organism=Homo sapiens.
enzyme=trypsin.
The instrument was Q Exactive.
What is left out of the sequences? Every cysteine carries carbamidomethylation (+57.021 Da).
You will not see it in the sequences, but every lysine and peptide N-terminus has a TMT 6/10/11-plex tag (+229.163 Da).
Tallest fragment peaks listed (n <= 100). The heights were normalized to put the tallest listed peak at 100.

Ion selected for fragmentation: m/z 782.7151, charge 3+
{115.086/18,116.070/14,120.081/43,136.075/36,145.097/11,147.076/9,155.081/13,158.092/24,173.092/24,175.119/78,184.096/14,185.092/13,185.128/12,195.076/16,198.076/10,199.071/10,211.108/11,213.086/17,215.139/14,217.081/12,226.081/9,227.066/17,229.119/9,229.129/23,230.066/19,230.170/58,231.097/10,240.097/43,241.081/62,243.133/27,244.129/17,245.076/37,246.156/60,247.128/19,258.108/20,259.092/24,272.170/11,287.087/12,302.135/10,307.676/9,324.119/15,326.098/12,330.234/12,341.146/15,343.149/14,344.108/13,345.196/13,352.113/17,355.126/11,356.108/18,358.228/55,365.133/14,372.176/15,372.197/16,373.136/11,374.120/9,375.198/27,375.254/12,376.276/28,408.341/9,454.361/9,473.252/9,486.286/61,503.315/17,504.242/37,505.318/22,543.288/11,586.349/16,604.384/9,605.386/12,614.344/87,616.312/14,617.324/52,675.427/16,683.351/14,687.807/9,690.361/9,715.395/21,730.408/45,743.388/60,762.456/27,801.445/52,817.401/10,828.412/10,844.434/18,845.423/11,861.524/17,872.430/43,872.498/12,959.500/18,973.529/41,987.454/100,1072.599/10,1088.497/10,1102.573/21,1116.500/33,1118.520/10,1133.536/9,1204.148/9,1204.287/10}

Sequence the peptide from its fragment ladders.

The precursor appears at m/z 782.7151 with charge 3+; its neutral mass is 2345.123 Da.

In the y series, reading runs from the C-terminus and begins at water plus a proton (19.018):
y1 175.119: +156.101 = R
y2 246.156: +71.037 = A
y3 375.198: +129.042 = E
y4 504.242: +129.044 = E
y5 617.324: +113.082 = L/I
y6 730.408: +113.084 = L/I
y7 801.445: +71.037 = A
y9 973.529: +172.084 = a gap that could be A + T
y10 1102.573: +129.044 = E
Intact peptide (MH+) less the final y ion: 1243.56 = unidentified residues

Beginning at a proton (1.007), read the b ions from the N-terminus:
b1 358.228: +357.221 = Q with the terminal +229.16
b2 486.286: +128.058 = Q
b3 614.344: +128.058 = Q
b4 743.388: +129.044 = E
b5 872.430: +129.042 = E
b6 987.454: +115.024 = D
b7 1116.500: +129.046 = E

From b 1116.500, y 1102.573 and the neutral mass: 128.07 = Q

That gives QQQEEDEQE[172.084]ALLEEAR; these steps do not settle the rest. L = Leu or Ile.

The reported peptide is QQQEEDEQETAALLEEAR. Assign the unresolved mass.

Gap 172.084 -> TA (172.085)
Peptide mass: 2345.119 Da (calculated).

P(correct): 99%
Assigned peaks: 987.454 b6, 614.344 b3, 175.119 y1, 241.081 internal EE-H2O, 486.286 b2, 246.156 y2, 743.388 b4, 230.170 whole tag, 358.228 b1, 617.324 y5, 801.445 y7, 730.408 y6, 872.430 b5, 240.097 internal QE-H2O, 973.529 y9, 504.242 y4, 245.076 internal ED, 1116.500 b7, 375.198 y3, 243.133 internal LE, 158.092 y1-NH3, 173.092 internal TA, 259.092 internal EE, 229.129 y2-NH3, 715.395 a4, 1102.573 y10, 258.108 internal QE, 356.108 internal EED-H2O, 844.434 a5, 244.129 internal TAA, 227.066 internal ED-H2O, 213.086 internal ET-H2O, 586.349 a3, 372.176 internal LEE, 215.139 internal LE-CO, 155.081 internal TA-H2O, 217.081 internal ED-CO, 185.128 internal AL, 330.234 a1, 145.097 internal TA-CO, 373.136 internal DEQ, 355.126 internal DEQ-H2O, 1088.497 a7, 231.097 internal ET, 302.135 internal ETA, 374.120 internal EED